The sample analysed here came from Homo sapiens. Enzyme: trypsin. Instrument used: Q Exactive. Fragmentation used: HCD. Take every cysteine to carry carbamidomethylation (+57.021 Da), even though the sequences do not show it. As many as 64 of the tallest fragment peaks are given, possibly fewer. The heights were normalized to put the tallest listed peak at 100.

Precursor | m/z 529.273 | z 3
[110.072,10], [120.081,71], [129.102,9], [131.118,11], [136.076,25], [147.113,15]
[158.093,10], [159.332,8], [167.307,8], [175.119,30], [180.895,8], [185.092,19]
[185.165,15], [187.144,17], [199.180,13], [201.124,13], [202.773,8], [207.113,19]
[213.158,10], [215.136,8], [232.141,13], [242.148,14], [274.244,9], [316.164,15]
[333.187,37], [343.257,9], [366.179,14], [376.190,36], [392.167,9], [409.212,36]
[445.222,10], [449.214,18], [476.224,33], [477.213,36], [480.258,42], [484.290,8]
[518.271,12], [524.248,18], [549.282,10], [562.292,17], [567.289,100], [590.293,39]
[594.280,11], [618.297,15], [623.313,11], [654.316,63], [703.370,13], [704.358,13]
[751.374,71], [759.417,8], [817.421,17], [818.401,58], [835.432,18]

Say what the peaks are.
{"y5": 567.289, "imm(F)": 120.081, "y7": 751.374, "y6": 654.316, "b7-NH3": 818.401, "y4": 480.258, "b5-NH3": 590.293, "y3": 333.187, "b7-H2O 2+": 409.212, "b4-NH3": 477.213, "y7 2+": 376.190, "b4-H2O": 476.224, "y1": 175.119, "int(PS)": 185.092, "b7": 835.432, "b7-H2O": 817.421, "y3-NH3": 316.164, "b2": 242.148, "int(LDH)": 366.179, "y2": 232.141, "b6-NH3": 703.370, "y5-H2O": 549.282, "y1-NH3": 158.093, "imm(H)": 110.072}

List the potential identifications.
QLDHLLDPSSFTGR 0.99

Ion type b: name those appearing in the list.
b2 and b7.